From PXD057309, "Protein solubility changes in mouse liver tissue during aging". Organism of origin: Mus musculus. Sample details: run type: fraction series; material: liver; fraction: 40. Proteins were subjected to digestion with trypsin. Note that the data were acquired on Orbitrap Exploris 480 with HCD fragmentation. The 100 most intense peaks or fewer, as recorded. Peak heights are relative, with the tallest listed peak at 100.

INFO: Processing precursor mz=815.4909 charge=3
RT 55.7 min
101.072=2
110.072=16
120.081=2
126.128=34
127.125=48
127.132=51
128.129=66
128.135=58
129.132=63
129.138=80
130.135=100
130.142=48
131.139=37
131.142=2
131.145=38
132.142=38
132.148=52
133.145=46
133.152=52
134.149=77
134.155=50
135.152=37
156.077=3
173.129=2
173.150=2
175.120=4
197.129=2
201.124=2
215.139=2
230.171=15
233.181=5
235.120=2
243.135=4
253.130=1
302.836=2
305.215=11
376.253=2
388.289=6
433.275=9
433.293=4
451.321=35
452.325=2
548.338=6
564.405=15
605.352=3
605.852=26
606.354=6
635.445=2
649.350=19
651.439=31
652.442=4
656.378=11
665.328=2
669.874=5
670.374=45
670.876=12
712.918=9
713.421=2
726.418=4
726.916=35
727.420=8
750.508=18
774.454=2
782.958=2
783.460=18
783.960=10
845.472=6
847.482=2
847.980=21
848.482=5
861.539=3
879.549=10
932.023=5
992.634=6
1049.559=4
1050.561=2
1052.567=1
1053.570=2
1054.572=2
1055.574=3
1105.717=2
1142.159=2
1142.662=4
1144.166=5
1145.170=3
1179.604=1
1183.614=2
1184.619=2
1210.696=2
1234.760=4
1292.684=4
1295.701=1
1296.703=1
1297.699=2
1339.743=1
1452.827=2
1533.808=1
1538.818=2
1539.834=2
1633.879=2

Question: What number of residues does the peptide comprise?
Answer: Number of residues: 13.

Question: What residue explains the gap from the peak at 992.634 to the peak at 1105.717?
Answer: The interval measures 113.083 and matches leucine or isoleucine (L/I), residue mass 113.084.

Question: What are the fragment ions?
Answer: 451.321 is y1+, 564.405 is y2+, 651.439 is y3+, 750.508 is y4+, 879.549 is y5+, 992.634 is y6+, 1105.717 is y7+, 1234.760 is y8+, 433.275 is b1+, 433.293 is b2++, 548.338 is b4++, 1210.696 is b5+, 605.852 is b5++, 1339.743 is b6+, 670.374 is b6++, 1452.827 is b7+, 726.916 is b7++, 783.460 is b8++, 847.980 is b9++, 861.539 is y5-H2O+, 774.454 is b8-H2O++, 932.023 is b11-H2O++, 173.129 is internal-SL-CO, 201.124 is internal-SL, 215.139 is internal-EL-CO, 243.135 is internal-EL, 101.072 is Q immonium, 305.215 is whole tag, 126.128 is reporter, 127.125 is reporter, 127.132 is reporter, 128.129 is reporter, 128.135 is reporter, 129.132 is reporter, 129.138 is reporter, 130.135 is reporter, 130.142 is reporter, 131.139 is reporter, 131.142 is reporter, 131.145 is reporter, 132.142 is reporter, 132.148 is reporter, 133.145 is reporter, 133.152 is reporter, 134.149 is reporter, 134.155 is reporter, 135.152 is reporter, 452.325 is y1+ M+1, 606.354 is b5++ M+1, 652.442 is y3+ M+1, 670.876 is b6++ M+1, 727.420 is b7++ M+1, 783.960 is b8++ M+1, 848.482 is b9++ M+1

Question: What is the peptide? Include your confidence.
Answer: (tmtpro)-QK(tmtpro)TEDELLEVSLK(tmtpro)
Estimated confidence: very strong
Other candidates: nothing close

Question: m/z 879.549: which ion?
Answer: The ion y5+ gives the peak at m/z 879.549; it corresponds to the last 5 residues (EVSLK), charge 1+.

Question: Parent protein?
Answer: Liver carboxylesterase 1 (Ces1, Q8VCC2), residues 287 to 299.